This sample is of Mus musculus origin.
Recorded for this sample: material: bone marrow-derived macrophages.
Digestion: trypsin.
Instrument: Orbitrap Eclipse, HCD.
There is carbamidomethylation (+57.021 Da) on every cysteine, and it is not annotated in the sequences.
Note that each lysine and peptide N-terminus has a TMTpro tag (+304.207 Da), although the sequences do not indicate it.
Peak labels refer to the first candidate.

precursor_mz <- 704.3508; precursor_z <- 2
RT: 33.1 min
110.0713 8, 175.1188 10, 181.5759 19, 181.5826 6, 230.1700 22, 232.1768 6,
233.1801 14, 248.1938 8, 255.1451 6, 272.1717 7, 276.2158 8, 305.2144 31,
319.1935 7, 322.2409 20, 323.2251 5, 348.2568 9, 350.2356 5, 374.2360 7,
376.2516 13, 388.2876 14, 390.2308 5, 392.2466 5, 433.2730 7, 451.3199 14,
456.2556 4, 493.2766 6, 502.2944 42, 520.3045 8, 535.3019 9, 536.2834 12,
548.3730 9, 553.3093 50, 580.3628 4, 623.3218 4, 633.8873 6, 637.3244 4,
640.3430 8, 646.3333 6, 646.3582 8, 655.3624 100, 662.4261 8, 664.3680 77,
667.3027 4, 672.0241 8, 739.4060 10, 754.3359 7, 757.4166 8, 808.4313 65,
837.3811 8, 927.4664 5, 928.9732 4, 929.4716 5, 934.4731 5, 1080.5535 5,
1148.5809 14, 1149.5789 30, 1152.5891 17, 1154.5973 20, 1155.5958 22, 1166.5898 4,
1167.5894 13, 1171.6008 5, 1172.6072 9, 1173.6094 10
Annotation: y1 = 175.1188, y2 = 272.1717, y4 = 456.2556, y5 = 553.3093, y6 = 640.3430, y8 = 808.4313, b1 = 376.2516, b2 = 433.2730, y2-NH3 = 255.1451, y5-H2O = 535.3019, y5-NH3 = 536.2834, y10-H3PO4 = 934.4731, b3-H3PO4 = 502.2944, b6-H3PO4 = 757.4166, b6-H2O = 837.3811, a1 = 348.2568, p-H3PO4²⁺ = 655.3624, whole tag = 305.2144
Shortlist: {"AGS[+79.9663]PASPPSPR": "99%"}
Chemical formula: C51[13C]7H96N15[15N]2O21P | Monoisotopic mass: 1406.6880 Da | Precursor mass error: -0.7 ppm | Intensity explained: 44% | Cleavages seen: 8 of 10 | Source protein: U7 snRNA-associated Sm-like protein LSm11 (Lsm11, Q8BUV6) | Location: 13-23 | Observed mass: 1406.687 Da